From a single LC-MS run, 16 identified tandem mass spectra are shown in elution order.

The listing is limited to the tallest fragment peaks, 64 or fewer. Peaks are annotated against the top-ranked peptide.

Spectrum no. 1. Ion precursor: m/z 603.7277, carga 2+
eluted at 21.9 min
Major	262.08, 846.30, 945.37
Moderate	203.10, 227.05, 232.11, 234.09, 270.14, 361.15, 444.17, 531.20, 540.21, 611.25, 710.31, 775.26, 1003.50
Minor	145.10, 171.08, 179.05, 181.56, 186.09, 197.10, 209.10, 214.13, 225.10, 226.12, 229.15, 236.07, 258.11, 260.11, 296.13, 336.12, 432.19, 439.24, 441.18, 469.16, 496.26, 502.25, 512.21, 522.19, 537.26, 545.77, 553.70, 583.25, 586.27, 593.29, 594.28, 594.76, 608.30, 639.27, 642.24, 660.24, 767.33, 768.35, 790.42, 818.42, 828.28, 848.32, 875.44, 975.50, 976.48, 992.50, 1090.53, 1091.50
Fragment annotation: {"179.05": "y1 +C(+57.02)", "236.07": "y2 +G", "444.17": "y4 +HA", "531.20": "y5 +S", "660.24": "y6 +E", "775.26": "y7 +D", "846.30": "y8 +A", "945.37": "y9 +V", "262.08": "b2 +TC(+57.02)", "361.15": "b3 +V", "432.19": "b4 +A", "828.28": "y8-H2O", "234.09": "a2", "197.10": "int(SH-CO)", "209.10": "int(HA)", "225.10": "int(SH)", "232.11": "int(C(+57.02)V-CO)", "260.11": "int(C(+57.02)V)", "296.13": "int(SHA)", "469.16": "int(DESH)"}
Suggested sequence: TC(+57.02)VADESHAGC(+57.02) (almost certain)

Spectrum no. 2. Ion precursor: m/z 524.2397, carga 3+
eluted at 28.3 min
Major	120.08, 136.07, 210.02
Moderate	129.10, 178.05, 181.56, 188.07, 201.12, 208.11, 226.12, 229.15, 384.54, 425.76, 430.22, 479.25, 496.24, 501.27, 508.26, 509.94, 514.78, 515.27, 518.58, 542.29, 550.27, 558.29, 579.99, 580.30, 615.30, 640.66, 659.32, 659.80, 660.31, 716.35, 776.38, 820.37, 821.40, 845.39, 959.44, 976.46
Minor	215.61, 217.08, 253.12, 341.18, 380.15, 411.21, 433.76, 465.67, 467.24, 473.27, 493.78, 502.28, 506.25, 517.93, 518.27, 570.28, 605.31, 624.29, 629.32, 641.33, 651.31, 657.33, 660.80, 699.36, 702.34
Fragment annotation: {"253.12": "y2 +FS", "430.22": "b3 +RLC(+57.02)", "215.61": "b3 2+", "558.29": "b5 +AG", "716.35": "b7 +TG", "845.39": "b8 +E", "959.44": "b9 +N", "624.29": "b11 2+ +KC(+57.02)", "659.80": "b12 2+ +A", "641.33": "b6-H2O", "120.08": "immonium F"}
Suggested sequence: RLC(+57.02)AGTGENKC(+57.02)AFS (almost certain)

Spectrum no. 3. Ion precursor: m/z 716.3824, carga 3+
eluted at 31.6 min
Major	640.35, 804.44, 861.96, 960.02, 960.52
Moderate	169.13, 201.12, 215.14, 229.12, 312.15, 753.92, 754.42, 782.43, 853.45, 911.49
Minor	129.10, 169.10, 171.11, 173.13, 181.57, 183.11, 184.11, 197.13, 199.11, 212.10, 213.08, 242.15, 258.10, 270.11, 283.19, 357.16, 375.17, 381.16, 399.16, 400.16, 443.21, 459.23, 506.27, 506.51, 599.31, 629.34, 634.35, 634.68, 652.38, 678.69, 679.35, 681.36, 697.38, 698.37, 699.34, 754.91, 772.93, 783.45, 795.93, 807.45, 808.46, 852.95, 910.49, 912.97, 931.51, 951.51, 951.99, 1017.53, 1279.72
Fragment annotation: {"215.14": "y2 +PV", "375.17": "y3 +C(+57.02)", "753.92": "y13 2+", "804.44": "y14 2+ +T", "861.96": "y15 2+ +D", "911.49": "y16 2+ +V", "960.02": "y17 2+ +P", "640.35": "y17 3+", "1017.53": "y18 2+ +D", "229.12": "b2 +LD", "197.13": "y2-H2O", "357.16": "y3-H2O", "795.93": "y14-NH3 2+", "852.95": "y15-H2O 2+", "853.45": "y15-NH3 2+", "951.51": "y17-NH3 2+", "201.12": "a2", "199.11": "int(TP)", "212.10": "int(PN)", "312.15": "int(DPV)", "754.42": "y13 2+ isotope", "960.52": "y17 2+ isotope"}
Suggested sequence: LDPVDTPNPTRRKPGKC(+57.02)PV (highly likely)

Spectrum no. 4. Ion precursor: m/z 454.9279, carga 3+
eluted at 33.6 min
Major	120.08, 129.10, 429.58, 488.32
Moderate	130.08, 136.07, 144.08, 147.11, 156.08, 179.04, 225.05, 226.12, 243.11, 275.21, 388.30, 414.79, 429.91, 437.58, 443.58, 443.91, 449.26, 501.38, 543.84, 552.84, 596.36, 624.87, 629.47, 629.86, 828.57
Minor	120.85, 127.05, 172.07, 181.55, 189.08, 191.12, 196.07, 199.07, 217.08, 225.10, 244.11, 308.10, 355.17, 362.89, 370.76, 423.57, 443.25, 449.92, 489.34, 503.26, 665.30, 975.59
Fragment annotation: {"147.11": "y1 +K", "275.21": "y2 +K", "388.30": "y3 +L", "501.38": "y4 +L", "629.47": "y5 +K", "828.57": "y7 +AQ", "414.79": "y7 2+", "488.32": "y8 2+ +F", "552.84": "y9 2+ +E", "596.36": "y10 2+ +S", "624.87": "y11 2+ +G", "172.07": "b2 +NG", "129.10": "y1-H2O", "130.08": "y1-NH3", "370.76": "y6-NH3 2+", "543.84": "y9-H2O 2+", "144.08": "a2", "120.08": "immonium F"}
Suggested sequence: NGSEFAQKLLKK (almost certain)

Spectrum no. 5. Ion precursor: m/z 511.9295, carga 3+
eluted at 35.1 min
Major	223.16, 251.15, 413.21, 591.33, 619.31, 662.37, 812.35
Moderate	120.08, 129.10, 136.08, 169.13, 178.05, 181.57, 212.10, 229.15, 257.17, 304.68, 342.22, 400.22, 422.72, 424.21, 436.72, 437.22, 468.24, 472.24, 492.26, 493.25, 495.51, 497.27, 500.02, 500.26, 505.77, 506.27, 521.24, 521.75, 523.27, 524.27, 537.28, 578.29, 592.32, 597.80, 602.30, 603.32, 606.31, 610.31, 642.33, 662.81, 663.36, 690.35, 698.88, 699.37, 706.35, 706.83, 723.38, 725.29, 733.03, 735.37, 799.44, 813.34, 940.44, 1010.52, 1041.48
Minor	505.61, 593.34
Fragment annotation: {"492.26": "y4", "591.33": "y5 +V", "662.37": "y6 +A", "799.44": "y7 +H", "400.22": "y7 2+", "1010.52": "y9 +PN", "505.77": "y9 2+", "642.33": "y12 2+ +AMA", "698.88": "y13 2+ +L", "251.15": "b2 +HL", "524.27": "b5 +AMA", "735.37": "b7 +PN", "436.72": "b8 2+ +H", "472.24": "b9 2+ +A", "597.80": "y11-H2O 2+", "690.35": "y13-NH3 2+", "603.32": "b6-H2O", "606.31": "b12-NH3 2+", "223.16": "a2", "506.27": "p-NH3 3+"}
Suggested sequence: HLAMAPNHAVVSRM (highly likely)

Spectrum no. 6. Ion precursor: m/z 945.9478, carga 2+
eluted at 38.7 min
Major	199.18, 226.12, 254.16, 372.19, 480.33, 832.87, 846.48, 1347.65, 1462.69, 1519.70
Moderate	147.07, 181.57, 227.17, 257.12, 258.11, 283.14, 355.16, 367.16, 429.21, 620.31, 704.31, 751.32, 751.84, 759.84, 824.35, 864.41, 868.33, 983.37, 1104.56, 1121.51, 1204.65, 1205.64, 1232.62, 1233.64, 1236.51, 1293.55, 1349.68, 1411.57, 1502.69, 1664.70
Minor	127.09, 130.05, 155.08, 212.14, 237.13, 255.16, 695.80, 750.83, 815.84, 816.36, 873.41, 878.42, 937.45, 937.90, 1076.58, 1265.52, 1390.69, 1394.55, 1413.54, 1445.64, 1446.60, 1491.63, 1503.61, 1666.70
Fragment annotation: {"147.07": "y1 +Q", "372.19": "y3 +PQ", "429.21": "y4 +G", "1411.57": "y14", "1664.70": "y16 +PR", "832.87": "y16 2+", "227.17": "b2 +LL", "480.33": "b4 +PR", "846.48": "b8", "1104.56": "b11 +SGN", "1232.62": "b12 +Q", "1347.65": "b13 +D", "1462.69": "b14 +D", "1519.70": "b15 +G", "130.05": "y1-NH3", "257.12": "y2-H2O", "258.11": "y2-NH3", "355.16": "y3-NH3", "1394.55": "y14-NH3", "824.35": "y16-NH3 2+", "1445.64": "b14-NH3", "1502.69": "b15-NH3", "751.84": "b15-NH3 2+", "864.41": "b17-NH3 2+", "199.18": "a2", "1076.58": "a11", "937.45": "p-NH3 2+", "127.09": "int(PG-CO)", "155.08": "int(PG)", "226.12": "int(PQ)", "254.16": "int(PR)", "283.14": "int(GPQ)", "367.16": "int(PPGD)", "620.31": "int(PRPPGD)"}
Suggested sequence: LLPRPPGDSGNQDDGPQQ (almost certain)

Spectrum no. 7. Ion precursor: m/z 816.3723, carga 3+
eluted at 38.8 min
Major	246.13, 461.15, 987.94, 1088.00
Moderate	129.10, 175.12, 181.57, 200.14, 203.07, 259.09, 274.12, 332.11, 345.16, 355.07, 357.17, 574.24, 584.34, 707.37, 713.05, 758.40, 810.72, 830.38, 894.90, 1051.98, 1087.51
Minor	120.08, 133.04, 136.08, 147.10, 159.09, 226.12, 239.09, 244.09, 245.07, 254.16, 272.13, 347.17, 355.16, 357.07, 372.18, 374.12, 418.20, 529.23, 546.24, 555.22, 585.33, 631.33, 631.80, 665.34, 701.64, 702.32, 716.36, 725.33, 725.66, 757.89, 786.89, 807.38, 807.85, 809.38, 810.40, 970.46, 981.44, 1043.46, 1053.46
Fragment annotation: {"175.12": "y1 +R", "347.17": "y3 +GD", "418.20": "y4 +A", "981.44": "y9", "830.38": "y15 2+", "894.90": "y16 2+ +E", "987.94": "y17 2+ +W", "1051.98": "y18 2+ +K", "1087.51": "y19 2+ +A", "274.12": "b2 +C(+57.02)L", "345.16": "b3 +A", "272.13": "y2-H2O", "1043.46": "y18-NH3 2+", "725.33": "b12-NH3 2+", "133.04": "a1", "246.13": "a2", "200.14": "int(AK)", "244.09": "int(AGD)", "136.08": "immonium Y", "159.09": "immonium W", "1088.00": "y19 2+ isotope"}
Suggested sequence: C(+57.02)LAKWESGYNTRATNYNAGDR (highly likely)

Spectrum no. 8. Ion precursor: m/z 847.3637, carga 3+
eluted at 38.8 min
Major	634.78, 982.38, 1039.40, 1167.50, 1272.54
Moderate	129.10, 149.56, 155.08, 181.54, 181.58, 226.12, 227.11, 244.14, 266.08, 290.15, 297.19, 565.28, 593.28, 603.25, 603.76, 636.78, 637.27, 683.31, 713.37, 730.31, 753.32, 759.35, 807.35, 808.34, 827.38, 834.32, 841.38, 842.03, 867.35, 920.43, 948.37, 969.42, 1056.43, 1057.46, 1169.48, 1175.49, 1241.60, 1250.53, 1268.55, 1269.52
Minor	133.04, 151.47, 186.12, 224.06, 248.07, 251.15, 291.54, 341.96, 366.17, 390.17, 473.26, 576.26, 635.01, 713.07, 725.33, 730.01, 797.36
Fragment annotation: {"266.08": "y2 +C(+57.02)S", "603.25": "y5 +HLS", "834.32": "y7 +AC(+57.02)", "948.37": "y8 +N", "1175.49": "y11 +GAV", "1272.54": "y12 +P", "636.78": "y12 2+", "244.14": "b2 +SR", "593.28": "b4 +YW", "753.32": "b5 +C(+57.02)", "867.35": "b6 +N", "982.38": "b7 +D", "1039.40": "b8 +G", "1167.50": "b9 +K", "1268.55": "b10 +T", "634.78": "b10 2+", "683.31": "b11 2+ +P", "969.42": "b17 2+", "248.07": "y2-H2O", "227.11": "b2-NH3", "390.17": "b3-NH3", "576.26": "b4-NH3", "1250.53": "b10-H2O", "565.28": "a4", "841.38": "p-H2O 3+", "155.08": "int(PG)", "186.12": "int(GK)", "226.12": "int(PGA)", "133.04": "immonium C(cam)"}
Suggested sequence: SRYWC(+57.02)NDGKTPGAVNAC(+57.02)HLSC(+57.02)S (almost certain)

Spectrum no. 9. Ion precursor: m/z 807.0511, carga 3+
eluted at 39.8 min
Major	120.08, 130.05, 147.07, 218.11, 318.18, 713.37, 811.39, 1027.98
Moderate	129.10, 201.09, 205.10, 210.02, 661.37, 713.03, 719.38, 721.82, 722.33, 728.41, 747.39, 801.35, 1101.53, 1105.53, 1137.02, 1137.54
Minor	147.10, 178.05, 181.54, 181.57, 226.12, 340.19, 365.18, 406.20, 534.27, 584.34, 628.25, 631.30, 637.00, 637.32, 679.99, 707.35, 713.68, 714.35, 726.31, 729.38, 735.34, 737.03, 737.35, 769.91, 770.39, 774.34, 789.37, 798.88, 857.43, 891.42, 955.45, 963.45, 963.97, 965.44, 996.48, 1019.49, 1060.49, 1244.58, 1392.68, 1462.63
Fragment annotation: {"147.07": "y1 +Q", "218.11": "y2 +A", "365.18": "y3 +F", "811.39": "b9", "406.20": "b9 2+", "713.37": "b15 2+", "769.91": "b16 2+ +I", "891.42": "b18 2+ +EN", "963.45": "b20 2+ +GS", "1027.98": "b21 2+ +E", "1101.53": "b22 2+ +F", "1137.02": "b23 2+ +A", "130.05": "y1-NH3", "201.09": "y2-NH3", "1137.54": "y22-NH3 2+", "120.08": "b3-H2O 2+", "534.27": "b6-CH4SO", "747.39": "b9-CH4SO", "631.30": "b14-NH3 2+", "1019.49": "b21-NH3 2+", "340.19": "int(PGGK)"}
Suggested sequence: AGKGM(+15.99)HGGVPGGKQFIENGSEFAQ (highly likely)

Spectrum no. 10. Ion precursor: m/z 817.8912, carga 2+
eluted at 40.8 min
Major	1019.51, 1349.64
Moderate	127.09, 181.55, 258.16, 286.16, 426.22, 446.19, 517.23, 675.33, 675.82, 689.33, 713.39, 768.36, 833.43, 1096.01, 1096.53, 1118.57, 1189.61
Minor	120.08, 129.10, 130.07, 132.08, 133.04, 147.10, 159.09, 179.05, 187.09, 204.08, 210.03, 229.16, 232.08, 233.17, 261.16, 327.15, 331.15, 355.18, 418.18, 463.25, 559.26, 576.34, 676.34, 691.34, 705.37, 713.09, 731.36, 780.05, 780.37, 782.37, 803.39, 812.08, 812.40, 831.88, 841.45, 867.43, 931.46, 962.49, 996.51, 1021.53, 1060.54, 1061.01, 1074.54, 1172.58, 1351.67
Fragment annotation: {"463.25": "y3 +RKC(+57.02)", "576.34": "y4 +L", "705.37": "y5 +E", "833.43": "y6 +Q", "962.49": "y7 +E", "1019.51": "y8 +G", "1118.57": "y9 +V", "1189.61": "y10 +A", "1349.64": "y11 +C(+57.02)", "675.33": "y11 2+", "768.36": "y12 2+ +W", "286.16": "b2 +VW", "446.19": "b3 +C(+57.02)", "517.23": "b4 +A", "1172.58": "y10-NH3", "258.16": "a2", "204.08": "int(C(+57.02)A-CO)", "232.08": "int(C(+57.02)A)", "331.15": "int(C(+57.02)AV)", "133.04": "immonium C(cam)", "159.09": "immonium W"}
Suggested sequence: VWC(+57.02)AVGEQELRKC(+57.02) (almost certain)

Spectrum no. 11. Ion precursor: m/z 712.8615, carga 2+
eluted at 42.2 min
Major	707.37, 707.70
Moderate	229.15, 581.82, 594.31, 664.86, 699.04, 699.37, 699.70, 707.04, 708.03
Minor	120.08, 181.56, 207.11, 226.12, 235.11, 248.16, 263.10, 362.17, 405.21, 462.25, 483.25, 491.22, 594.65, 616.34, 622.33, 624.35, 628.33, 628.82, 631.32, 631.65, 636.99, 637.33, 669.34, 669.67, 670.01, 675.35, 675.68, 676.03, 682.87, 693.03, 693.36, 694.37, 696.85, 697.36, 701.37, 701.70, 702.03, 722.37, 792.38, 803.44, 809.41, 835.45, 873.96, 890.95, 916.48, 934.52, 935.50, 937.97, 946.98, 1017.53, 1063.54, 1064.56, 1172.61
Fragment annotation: {"248.16": "y2 +TK", "622.33": "y5 +TIC(+57.02)", "835.45": "y7 +GR", "934.52": "y8 +V", "1063.54": "y9 +E", "581.82": "y10 2+ +V", "263.10": "b2 +FD", "362.17": "b3 +V", "491.22": "b4 +E", "1017.53": "b9", "235.11": "a2", "120.08": "immonium F"}
Suggested sequence: FDVEVGRTIC(+57.02)TK (highly likely)

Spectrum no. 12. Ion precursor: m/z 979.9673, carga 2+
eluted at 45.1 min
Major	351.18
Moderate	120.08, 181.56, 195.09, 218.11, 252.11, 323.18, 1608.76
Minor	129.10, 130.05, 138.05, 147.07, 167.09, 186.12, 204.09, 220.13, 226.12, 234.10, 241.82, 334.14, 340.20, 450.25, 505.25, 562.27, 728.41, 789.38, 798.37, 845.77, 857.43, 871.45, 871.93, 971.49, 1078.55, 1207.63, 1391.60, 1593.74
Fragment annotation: {"147.07": "y1 +Q", "218.11": "y2 +A", "1608.76": "y15", "195.09": "b2 +HG", "252.11": "b3 +G", "351.18": "b4 +V", "505.25": "b6 +PG", "562.27": "b7 +G", "1078.55": "b11", "1207.63": "b12 +E", "130.05": "y1-NH3", "234.10": "b3-H2O", "167.09": "a2", "323.18": "a4", "340.20": "int(PGGK)", "120.08": "immonium F"}
Suggested sequence: HGGVPGGKQFIENGSEFAQ (highly likely)

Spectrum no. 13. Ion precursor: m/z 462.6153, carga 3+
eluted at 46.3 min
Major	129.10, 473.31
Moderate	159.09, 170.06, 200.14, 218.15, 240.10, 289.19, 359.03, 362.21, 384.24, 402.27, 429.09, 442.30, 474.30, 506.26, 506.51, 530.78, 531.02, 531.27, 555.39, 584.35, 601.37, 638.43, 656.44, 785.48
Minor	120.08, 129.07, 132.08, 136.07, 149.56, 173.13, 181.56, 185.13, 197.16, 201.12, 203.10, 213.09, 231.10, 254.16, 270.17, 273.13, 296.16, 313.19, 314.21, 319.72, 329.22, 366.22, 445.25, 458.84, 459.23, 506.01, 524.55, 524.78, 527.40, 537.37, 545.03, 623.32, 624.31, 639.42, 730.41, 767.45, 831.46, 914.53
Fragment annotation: {"218.15": "y2 +KA", "289.19": "y3 +A", "402.27": "y4 +L", "473.31": "y5 +A", "601.37": "y6 +Q", "730.41": "y7 +E", "831.46": "y8 +T", "329.22": "b3 +KSI", "442.30": "b4 +L", "555.39": "b5 +L", "656.44": "b6 +T", "785.48": "b7 +E", "200.14": "y2-H2O", "201.12": "y2-NH3", "584.35": "y6-NH3", "537.37": "b5-H2O", "638.43": "b6-H2O", "639.42": "b6-NH3", "319.72": "b6-H2O 2+", "384.24": "b7-H2O 2+", "185.13": "int(AL)", "313.19": "int(QAL)", "314.21": "int(SIL)"}
Suggested sequence: KSILLTEQALAKA (almost certain)

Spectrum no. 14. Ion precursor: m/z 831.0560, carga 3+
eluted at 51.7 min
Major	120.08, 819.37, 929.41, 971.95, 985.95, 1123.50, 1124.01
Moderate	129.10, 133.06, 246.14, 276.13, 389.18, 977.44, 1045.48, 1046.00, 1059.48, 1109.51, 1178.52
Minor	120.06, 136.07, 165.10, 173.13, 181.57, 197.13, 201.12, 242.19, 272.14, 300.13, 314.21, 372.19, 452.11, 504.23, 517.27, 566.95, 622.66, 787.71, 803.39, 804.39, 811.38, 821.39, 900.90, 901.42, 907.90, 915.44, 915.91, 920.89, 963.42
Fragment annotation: {"133.06": "y1 +N", "246.14": "y2 +I", "372.19": "b3 +NTR", "821.39": "b7", "1178.52": "b11", "819.37": "b15 2+", "900.90": "b16 2+ +Y", "929.41": "b17 2+ +G", "985.95": "b18 2+ +I", "1059.48": "b19 2+ +F", "1123.50": "b20 2+ +Q", "803.39": "b7-H2O", "1045.48": "b10-H2O", "920.89": "b17-NH3 2+", "977.44": "b18-NH3 2+", "272.14": "int(DR)", "276.13": "int(FQ)", "120.08": "immonium F", "136.07": "immonium Y", "1124.01": "b20 2+ isotope"}
Suggested sequence: NTRATNYNAGDRSTDYGIFQIN (highly likely)

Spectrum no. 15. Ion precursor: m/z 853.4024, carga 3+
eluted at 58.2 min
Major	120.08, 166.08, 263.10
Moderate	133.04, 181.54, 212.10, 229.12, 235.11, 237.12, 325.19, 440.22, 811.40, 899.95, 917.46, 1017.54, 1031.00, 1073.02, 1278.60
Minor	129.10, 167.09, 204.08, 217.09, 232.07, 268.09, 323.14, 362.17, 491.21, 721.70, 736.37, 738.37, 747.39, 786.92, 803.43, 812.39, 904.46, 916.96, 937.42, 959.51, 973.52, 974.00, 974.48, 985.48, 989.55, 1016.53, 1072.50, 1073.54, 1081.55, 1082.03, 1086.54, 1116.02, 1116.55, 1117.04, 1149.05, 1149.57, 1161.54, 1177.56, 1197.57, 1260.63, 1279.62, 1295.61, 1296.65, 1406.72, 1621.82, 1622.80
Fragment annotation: {"166.08": "y1 +F", "237.12": "y2 +A", "937.42": "y8", "263.10": "b2 +FD", "362.17": "b3 +V", "491.21": "b4 +E", "904.46": "b8", "1017.54": "b9 +I", "1177.56": "b10 +C(+57.02)", "1278.60": "b11 +T", "1406.72": "b12 +K", "1621.82": "b14 +SQ", "811.40": "b14 2+", "916.96": "b16 2+ +PN", "1031.00": "b18 2+ +LD", "1081.55": "b19 2+ +T", "1161.54": "b20 2+ +C(+57.02)", "1197.57": "y21-NH3 2+", "1260.63": "b11-H2O", "738.37": "b13-H2O 2+", "1072.50": "b19-H2O 2+", "1073.02": "b19-NH3 2+", "235.11": "a2", "1149.57": "a10", "204.08": "int(C(+57.02)A-CO)", "212.10": "int(PN)", "229.12": "int(VE)", "232.07": "int(C(+57.02)A)", "325.19": "int(PNL)", "120.08": "immonium F", "133.04": "immonium C(cam)", "917.46": "b16 2+ isotope"}
Suggested sequence: FDVEVGRTIC(+57.02)TKSQPNLDTC(+57.02)AF (almost certain)

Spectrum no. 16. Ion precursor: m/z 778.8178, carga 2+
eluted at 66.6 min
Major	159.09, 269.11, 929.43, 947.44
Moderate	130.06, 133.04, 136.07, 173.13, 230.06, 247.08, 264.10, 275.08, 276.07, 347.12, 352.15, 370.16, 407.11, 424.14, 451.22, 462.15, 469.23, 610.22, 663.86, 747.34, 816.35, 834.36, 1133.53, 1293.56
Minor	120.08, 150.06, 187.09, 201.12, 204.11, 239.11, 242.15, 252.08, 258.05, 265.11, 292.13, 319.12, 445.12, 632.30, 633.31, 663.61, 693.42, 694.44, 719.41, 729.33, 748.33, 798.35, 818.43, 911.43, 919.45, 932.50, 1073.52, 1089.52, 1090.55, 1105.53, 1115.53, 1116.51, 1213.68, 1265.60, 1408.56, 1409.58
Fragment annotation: {"150.06": "y1 +M", "264.10": "y2 +N", "424.14": "y3 +C(+57.02)", "610.22": "y4 +W", "269.11": "b2 +MH", "370.16": "b3 +T", "469.23": "b4 +V", "632.30": "b5 +Y", "834.36": "b7 +DS", "947.44": "b8 +I", "1133.53": "b9 +W", "1293.56": "b10 +C(+57.02)", "247.08": "y2-NH3", "407.11": "y3-NH3", "1408.56": "y11-NH3", "352.15": "b3-H2O", "451.22": "b4-H2O", "816.35": "b7-H2O", "929.43": "b8-H2O", "1105.53": "a9", "173.13": "int(TV-CO)", "201.12": "int(TV)", "239.11": "int(HT)", "275.08": "int(C(+57.02)N)", "319.12": "int(WC(+57.02)-CO)", "347.12": "int(WC(+57.02))", "136.07": "immonium Y", "159.09": "immonium W"}
Suggested sequence: MHTVYDSIWC(+57.02)NM (almost certain)

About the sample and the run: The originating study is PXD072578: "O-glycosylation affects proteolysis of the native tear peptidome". This one is from Homo sapiens. Conditions of this sample: material: tear fluid; extract: endogenous peptides (10 kDa filtrate). No protease was added before measurement. Instrument and fragmentation method: Orbitrap Eclipse, HCD.